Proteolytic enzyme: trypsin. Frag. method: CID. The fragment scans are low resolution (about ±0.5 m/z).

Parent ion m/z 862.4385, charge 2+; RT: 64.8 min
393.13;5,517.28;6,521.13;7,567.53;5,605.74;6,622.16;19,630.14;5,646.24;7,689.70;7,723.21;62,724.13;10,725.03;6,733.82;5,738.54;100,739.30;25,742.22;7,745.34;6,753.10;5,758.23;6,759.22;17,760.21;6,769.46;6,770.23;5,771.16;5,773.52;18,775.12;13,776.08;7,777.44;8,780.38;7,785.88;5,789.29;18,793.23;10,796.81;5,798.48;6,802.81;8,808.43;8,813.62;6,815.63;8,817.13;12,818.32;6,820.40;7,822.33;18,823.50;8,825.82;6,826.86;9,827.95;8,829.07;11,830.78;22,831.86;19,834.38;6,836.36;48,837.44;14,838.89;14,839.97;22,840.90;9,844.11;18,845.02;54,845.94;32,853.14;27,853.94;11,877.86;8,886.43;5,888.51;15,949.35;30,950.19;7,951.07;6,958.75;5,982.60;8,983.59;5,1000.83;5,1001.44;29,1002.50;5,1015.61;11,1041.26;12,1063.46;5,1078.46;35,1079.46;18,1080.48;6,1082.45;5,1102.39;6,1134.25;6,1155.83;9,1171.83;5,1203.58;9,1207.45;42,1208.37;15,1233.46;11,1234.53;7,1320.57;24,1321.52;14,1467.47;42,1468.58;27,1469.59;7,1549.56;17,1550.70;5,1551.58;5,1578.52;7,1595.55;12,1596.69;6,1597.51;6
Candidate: KQFLEELLTTQCDR (high, 99%)
Cleavages seen: 12 of 13 | Precursor neutral mass: 1722.862 Da
Annotation: 393.13 y_3, 517.28 b_4, 521.13 y_4, 622.16 y_5, 646.24 b_5, 723.21 y_6, 724.13 y_6 iso1, 758.23 b_6-NH3, 789.29 y_13-H2O++, 798.48 y_13++, 836.36 y_7, 837.44 y_7 iso1, 888.51 b_7, 949.35 y_8, 950.19 y_8 iso1, 1001.44 b_8, 1002.50 b_8 iso1, 1078.46 y_9, 1079.46 y_9 iso1, 1102.39 b_9, 1203.58 b_10, 1207.45 y_10, 1208.37 y_10 iso1, 1320.57 y_11, 1321.52 y_11 iso1, 1467.47 y_12, 1468.58 y_12 iso1, 1549.56 b_13, 1550.70 b_13 iso1, 1595.55 y_13, 1596.69 y_13 iso1